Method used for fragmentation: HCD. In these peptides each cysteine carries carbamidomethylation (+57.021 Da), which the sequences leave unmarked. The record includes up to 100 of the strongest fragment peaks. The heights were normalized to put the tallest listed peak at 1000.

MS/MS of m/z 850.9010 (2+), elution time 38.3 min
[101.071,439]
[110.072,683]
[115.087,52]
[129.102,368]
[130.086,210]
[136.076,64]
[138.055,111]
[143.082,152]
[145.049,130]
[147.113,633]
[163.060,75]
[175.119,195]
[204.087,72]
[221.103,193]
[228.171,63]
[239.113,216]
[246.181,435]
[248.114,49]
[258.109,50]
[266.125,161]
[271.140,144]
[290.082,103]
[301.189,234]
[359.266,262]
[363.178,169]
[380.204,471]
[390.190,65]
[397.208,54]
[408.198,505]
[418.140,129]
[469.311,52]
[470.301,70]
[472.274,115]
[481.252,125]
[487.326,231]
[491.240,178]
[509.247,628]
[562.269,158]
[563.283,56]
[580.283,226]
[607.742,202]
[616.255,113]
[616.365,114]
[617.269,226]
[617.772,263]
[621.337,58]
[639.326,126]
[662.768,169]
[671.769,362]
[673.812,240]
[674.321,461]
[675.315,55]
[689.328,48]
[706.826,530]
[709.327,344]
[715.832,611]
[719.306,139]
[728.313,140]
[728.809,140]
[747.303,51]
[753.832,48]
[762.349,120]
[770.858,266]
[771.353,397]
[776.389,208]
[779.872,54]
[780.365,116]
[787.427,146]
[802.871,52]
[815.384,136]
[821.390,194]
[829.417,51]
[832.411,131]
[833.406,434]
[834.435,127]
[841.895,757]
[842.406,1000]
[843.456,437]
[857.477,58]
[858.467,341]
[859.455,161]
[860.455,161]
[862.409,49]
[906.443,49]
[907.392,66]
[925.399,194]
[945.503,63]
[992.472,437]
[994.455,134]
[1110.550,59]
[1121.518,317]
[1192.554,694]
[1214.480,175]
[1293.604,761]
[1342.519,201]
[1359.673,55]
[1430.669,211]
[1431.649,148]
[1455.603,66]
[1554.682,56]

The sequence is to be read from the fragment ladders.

Given a precursor m/z of 850.9010 and a charge of 2+, the neutral mass equals 1699.787 Da.

Here is the y series, read from the C-terminus and starting from water plus a proton (19.018):
y1 147.113: +128.095 = K
y2 246.181: +99.068 = V
y3 359.266: +113.085 = L/I
y4 487.326: +128.060 = Q
y5 616.365: +129.039 = E
y6 776.389: +160.024 = C(+57.02)
y8 992.472: +216.083 = possibly D + T, or E + S
y9 1121.518: +129.046 = E
y10 1192.554: +71.036 = A
y11 1293.604: +101.050 = T
y12 1430.669: +137.065 = H
MH+ - last y ion: 270.13 = possibly N + R

Reading from the N-terminal end, the b series starts at a proton (1.007):
b2 143.082: +142.075 = tentatively A + A
b3 271.140: +128.058 = Q
b4 408.198: +137.058 = H
b5 509.247: +101.049 = T
b6 580.283: +71.036 = A
b7 709.327: +129.044 = E
b9 925.399: +216.072 = possibly D + T, or E + S
b11 1214.480: +289.081 = possibly C(+57.02) + E
b12 1342.519: +128.039 = Q
b13 1455.603: +113.084 = L/I
b14 1554.682: +99.079 = V
From the final b ion to the whole peptide (MH+ minus water): 128.10 = K

These singly charged ions give only part of the sequence: [142.075]QHTAE[216.072]CEQLVK. L stands for leucine or isoleucine, which have the same mass.

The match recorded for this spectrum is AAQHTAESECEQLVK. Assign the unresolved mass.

142.075 Da is AA, whose residues add up to 142.074.
216.072 Da is SE, whose residues add up to 216.075.
Peptide mass: 1699.784 Da (calculated).

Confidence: firm
Assignments: 1293.604: y11, 841.895: parent-H2O++, 1192.554: y10, 110.072: imm. H, 147.113: y1, 509.247: b5, 715.832: y12++, 706.826: y12-H2O++, 408.198: b4, 380.204: a4, 101.071: imm. Q, 992.472: y8, 246.181: y2, 771.353: y13-NH3++, 129.102: y1-H2O, 671.769: b12++, 709.327: b7, 1121.518: y9, 770.858: y13-H2O++, 359.266: y3, 487.326: y4, 580.283: b6, 239.113: internal-HT, 1430.669: y12, 130.086: y1-NH3, 776.389: y6, 607.742: b11++, 1342.519: b12, 925.399: b9, 221.103: internal-HT-H2O, 491.240: b5-H2O, 1214.480: b11, 662.768: b12-H2O++, 266.125: internal-QH, 562.269: b6-H2O, 143.082: b2, 271.140: b3, 728.313: b13++, 728.809: b13++ iso1, 719.306: b13-H2O++, 815.384: y14++, 418.140: internal-CEQ, 481.252: a5, 616.365: y5, 290.082: internal-EC, 470.301: y4-NH3, 1455.603: b13, 907.392: b9-H2O, 390.190: b4-H2O, 228.171: y2-H2O, 1554.682: b14, 779.872: y13++, 469.311: y4-H2O, 115.087: a2, 258.109: internal-EQ